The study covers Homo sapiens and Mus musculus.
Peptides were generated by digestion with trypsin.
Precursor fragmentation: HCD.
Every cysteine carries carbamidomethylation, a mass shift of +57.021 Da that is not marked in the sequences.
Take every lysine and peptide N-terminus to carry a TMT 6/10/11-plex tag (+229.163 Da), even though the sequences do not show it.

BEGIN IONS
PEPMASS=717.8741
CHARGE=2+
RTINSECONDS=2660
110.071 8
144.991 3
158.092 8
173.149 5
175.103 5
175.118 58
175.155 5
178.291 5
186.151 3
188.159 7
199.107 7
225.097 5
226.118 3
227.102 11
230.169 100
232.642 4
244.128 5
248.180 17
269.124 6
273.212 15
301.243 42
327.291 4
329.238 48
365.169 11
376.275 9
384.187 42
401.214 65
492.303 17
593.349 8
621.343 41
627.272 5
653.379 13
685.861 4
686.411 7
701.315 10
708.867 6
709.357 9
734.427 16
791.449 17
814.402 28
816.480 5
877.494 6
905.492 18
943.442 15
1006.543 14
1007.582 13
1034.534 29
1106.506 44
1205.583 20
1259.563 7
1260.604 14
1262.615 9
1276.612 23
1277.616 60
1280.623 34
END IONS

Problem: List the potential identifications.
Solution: {"VYELGNEPER": "99%"}

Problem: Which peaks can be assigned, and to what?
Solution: y1-NH3+ 158.092; y1+ 175.118; int EP-CO 199.107; int EP 227.102; intact tag 230.169; a1+ 301.243; b1+ 329.238; y3-NH3+ 384.187; y3+ 401.214; b2+ 492.303; a3+ 593.349; b3+ 621.343; y5-NH3+ 627.272; y6+ 701.315; p-H2O++ 708.867; p-NH3++ 709.357; b4+ 734.427; b5+ 791.449; y7+ 814.402; a6+ 877.494; b6+ 905.492; y8+ 943.442; a7+ 1006.543; b7+ 1034.534; y9+ 1106.506

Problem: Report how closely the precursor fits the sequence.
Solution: Computed m/z 717.8750, giving -1.2 ppm error.

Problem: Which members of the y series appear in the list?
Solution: y1, y3, y6, y7, y8 and y9.